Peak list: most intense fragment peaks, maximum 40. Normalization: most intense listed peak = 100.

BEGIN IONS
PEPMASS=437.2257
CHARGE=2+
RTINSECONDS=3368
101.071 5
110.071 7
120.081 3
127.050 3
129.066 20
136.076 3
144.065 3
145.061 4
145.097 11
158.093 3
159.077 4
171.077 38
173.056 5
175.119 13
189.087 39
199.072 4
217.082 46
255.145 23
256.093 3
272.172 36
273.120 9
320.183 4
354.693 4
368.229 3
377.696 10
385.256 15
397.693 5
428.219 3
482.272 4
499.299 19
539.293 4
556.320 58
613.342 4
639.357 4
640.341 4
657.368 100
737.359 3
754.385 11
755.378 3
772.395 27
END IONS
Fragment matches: 175.119 (y1), 272.172 (y2), 385.256 (y3), 499.299 (y4), 556.320 (y5), 657.368 (y6), 772.395 (y7), 217.082 (b2), 158.093 (y1-NH3), 255.145 (y2-NH3), 368.229 (y3-NH3), 482.272 (y4-NH3), 539.293 (y5-NH3), 639.357 (y6-H2O), 640.341 (y6-NH3), 320.183 (y6-H2O++), 754.385 (y7-H2O), 377.696 (y7-H2O++), 199.072 (b2-H2O), 189.087 (a2), 428.219 (precursor-H2O++), 159.077 (int. TG), 273.120 (int. TGN)
Peptide call: TDTGNLPR [very strong]
Molecular formula: C35H60N12O14
Monoisotopic mass: 872.4352 Da
Precursor error: +1.9 ppm
Matched intensity: 78%
Bond coverage: 7 of 7
Termini: one end was not made by the enzyme
Residues the ladder does not order: none

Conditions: Digested with trypsin. Acquired with HCD fragmentation.